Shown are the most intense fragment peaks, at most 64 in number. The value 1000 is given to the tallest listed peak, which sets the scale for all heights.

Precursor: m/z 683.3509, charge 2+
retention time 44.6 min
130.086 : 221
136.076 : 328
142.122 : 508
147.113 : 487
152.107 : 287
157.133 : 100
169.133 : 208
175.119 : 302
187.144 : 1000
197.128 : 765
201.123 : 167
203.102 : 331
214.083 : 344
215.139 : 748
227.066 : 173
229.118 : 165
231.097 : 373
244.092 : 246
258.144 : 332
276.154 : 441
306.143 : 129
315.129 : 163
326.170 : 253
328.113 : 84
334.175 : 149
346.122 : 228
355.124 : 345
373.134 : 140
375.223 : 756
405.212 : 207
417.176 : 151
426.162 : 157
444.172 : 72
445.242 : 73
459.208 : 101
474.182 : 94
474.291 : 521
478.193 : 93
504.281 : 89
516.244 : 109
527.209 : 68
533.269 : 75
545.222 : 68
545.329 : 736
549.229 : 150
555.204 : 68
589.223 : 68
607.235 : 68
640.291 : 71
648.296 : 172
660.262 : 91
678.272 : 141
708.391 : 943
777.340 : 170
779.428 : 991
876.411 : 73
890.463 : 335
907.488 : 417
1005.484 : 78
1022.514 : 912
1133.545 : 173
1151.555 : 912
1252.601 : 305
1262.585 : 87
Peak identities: 147.113 [y1], 276.154 [y2], 375.223 [y3], 474.291 [y4], 545.329 [y5], 708.391 [y6], 779.428 [y7], 907.488 [y8], 1022.514 [y9], 1151.555 [y10], 1252.601 [y11], 215.139 [b2], 459.208 [b4], 130.086 [y1-NH3], 258.144 [y2-H2O], 890.463 [y8-NH3], 445.242 [y8-H2O^2], 1005.484 [y9-NH3], 1133.545 [y10-H2O], 197.128 [b2-H2O], 326.170 [b3-H2O], 640.291 [b6-H2O], 187.144 [a2], 201.123 [int VE-CO], 203.102 [int TE-CO], 229.118 [int VE], 231.097 [int TE], 244.092 [int DQ], 306.143 [int AYA], 315.129 [int DQA], 328.113 [int TED-H2O], 334.175 [int YAV], 346.122 [int TED], 355.124 [int EDQ-H2O], 373.134 [int EDQ], 405.212 [int AYAV], 444.172 [int EDQA], 474.182 [int TEDQ], 478.193 [int DQAY], 136.076 [immonium Y]
Top candidate: LTEDQAYAVVEK (prob. 99%)
Molecular formula: C60H96N14O22; Calculated mass: 1364.6824 Da; Error: +3.6 ppm; Intensity explained: 80%; Termini: one end was not made by the enzyme

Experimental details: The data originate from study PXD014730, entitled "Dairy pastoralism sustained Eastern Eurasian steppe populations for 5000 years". The sample: organism: Homo sapiens (ancient); material: dental calculus; extract: demineralized, SP3 protein extraction. Protease: trypsin. Measurements were performed with Q Exactive as the instrument.